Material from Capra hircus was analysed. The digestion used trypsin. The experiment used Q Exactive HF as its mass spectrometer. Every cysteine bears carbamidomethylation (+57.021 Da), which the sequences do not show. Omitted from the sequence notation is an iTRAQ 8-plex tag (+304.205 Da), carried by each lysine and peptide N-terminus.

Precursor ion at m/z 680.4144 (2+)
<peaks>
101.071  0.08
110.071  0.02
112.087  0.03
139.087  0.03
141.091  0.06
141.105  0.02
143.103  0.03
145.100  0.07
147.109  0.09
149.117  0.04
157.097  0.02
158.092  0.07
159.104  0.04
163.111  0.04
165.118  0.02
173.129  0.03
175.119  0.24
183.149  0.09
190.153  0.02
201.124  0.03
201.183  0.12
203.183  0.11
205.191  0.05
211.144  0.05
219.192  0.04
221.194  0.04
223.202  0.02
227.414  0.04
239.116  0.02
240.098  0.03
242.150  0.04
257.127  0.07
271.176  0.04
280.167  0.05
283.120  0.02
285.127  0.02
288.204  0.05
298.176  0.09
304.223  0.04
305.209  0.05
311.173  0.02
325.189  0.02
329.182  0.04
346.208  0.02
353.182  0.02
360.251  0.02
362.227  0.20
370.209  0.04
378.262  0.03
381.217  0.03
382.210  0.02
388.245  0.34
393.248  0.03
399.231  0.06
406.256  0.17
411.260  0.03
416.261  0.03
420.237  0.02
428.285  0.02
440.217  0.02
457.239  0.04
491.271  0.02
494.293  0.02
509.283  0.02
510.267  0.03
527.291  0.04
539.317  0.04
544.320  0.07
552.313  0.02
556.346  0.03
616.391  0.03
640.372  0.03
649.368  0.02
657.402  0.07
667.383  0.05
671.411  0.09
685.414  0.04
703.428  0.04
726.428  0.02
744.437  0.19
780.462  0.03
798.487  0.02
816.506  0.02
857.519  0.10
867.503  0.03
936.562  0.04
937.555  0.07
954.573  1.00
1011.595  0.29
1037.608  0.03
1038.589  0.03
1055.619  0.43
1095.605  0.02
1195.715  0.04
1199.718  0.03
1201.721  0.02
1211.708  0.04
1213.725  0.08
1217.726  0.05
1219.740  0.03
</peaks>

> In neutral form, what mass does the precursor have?
Multiplying (m/z − 1.00728) by 2 gives a neutral mass of 1358.814 Da.

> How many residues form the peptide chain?
Peptide length = 9 residues.

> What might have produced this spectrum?
1) TPISLQQIR (prob. 99%)

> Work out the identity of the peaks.
- imm. Q, 101.071
- imm. R-NH3, 112.087
- y1-NH3, 158.092
- internal-IS-CO, 173.129
- y1, 175.119
- internal-PI-CO, 183.149
- internal-IS, 201.124
- internal-PI, 211.144
- internal-LQ, 242.150
- y2-NH3, 271.176
- internal-PIS-H2O, 280.167
- y2, 288.204
- internal-PIS, 298.176
- internal-SLQ-H2O, 311.173
- internal-SLQ, 329.182
- internal-LQQ, 370.209
- a1, 378.262
- y3-NH3, 399.231
- b1, 406.256
- internal-PISL, 411.260
- y3, 416.261
- internal-SLQQ, 457.239
- y4-NH3, 527.291
- internal-PISLQ, 539.317
- y4, 544.320
- b3, 616.391
- y5-NH3, 640.372
- y5, 657.402
- precursor-H2O++, 671.411
- b4-H2O, 685.414
- b4, 703.428
- y6-H2O, 726.428
- y6, 744.437
- b5, 816.506
- y7, 857.519
- y8-H2O, 936.562
- y8-NH3, 937.555
- y8, 954.573

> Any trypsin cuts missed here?
There are none.

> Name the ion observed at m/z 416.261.
The ion y3 gives the peak at m/z 416.261; it corresponds to the last 3 residues (QIR), charge 1+.

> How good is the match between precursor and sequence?
m/z (calc) = 680.4167; error = -3.4 ppm.

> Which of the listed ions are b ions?
b1, b3, b4 and b5.